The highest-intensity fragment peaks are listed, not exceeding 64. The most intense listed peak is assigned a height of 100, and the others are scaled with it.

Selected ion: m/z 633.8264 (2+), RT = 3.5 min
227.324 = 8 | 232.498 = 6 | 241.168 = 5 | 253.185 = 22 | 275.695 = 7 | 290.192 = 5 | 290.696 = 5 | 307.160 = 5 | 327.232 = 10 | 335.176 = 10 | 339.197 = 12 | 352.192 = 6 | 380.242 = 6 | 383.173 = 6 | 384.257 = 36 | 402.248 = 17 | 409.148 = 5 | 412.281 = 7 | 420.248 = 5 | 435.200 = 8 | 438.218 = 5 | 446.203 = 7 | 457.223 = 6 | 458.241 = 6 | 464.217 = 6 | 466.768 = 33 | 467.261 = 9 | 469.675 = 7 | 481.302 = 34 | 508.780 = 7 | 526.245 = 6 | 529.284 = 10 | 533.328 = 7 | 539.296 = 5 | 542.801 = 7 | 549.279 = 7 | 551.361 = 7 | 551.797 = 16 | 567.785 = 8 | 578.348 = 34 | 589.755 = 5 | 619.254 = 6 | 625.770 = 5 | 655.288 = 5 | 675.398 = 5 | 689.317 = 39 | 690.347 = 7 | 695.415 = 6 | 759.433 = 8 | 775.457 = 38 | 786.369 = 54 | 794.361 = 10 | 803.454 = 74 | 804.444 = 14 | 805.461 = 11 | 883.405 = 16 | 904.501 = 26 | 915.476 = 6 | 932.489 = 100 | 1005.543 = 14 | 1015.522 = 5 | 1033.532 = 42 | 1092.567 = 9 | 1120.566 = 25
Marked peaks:
  458.24 b8-NH3++
  578.35 b5+
  675.40 b6+
  689.32 y6+
  775.46 a7+
  786.37 y7+
  803.45 b7+
  883.41 y8+
  904.50 a8+
  915.48 b8-NH3+
  932.49 b8+
  1015.52 b9-H2O+
  1033.53 b9+
  1120.57 b10+
Proposed sequence: [Carbamidomethyl]-LRGPPPQETSQ - 65%; alternatively another sequence or form - 35%

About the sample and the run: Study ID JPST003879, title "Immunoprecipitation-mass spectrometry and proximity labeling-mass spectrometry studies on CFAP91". organism=Mus musculus. Experimental condition: method: nanoLC-MS/MS, timsTOF Pro. The proteins had been digested by trypsin.